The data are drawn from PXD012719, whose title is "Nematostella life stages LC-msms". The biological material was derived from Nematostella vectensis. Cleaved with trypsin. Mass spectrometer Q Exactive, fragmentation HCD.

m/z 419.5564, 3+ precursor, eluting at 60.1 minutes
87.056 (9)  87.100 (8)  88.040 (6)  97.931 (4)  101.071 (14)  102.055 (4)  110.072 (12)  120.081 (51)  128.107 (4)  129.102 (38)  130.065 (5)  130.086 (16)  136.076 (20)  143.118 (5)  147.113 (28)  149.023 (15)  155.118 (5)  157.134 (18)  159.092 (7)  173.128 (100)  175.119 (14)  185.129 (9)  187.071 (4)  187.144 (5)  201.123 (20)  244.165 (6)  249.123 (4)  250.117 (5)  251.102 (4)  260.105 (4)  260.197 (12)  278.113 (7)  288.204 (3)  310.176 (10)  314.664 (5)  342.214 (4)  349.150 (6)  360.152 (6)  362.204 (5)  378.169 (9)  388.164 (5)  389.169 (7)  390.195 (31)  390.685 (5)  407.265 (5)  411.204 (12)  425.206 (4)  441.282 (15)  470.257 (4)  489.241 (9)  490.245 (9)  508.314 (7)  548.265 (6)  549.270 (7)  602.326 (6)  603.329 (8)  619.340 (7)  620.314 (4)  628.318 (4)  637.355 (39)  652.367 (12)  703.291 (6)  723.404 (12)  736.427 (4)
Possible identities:
1. KGVVGLDYDYK, 99%
Modifications: none | Elemental formula: C58H89N13O18 | Explained intensity: 21% | Stretches of unproven order: K1-G5, D7-Y8
What each peak is:
  129.102 y(1)-18
  147.113 y(1)
  136.076 Imm-Y
  130.086 y(1)-17
  441.282 b(5)
  652.367 b(7)-17
  310.176 y(2)
  703.291 y(5)
  88.040 Imm-D
  425.206 y(3)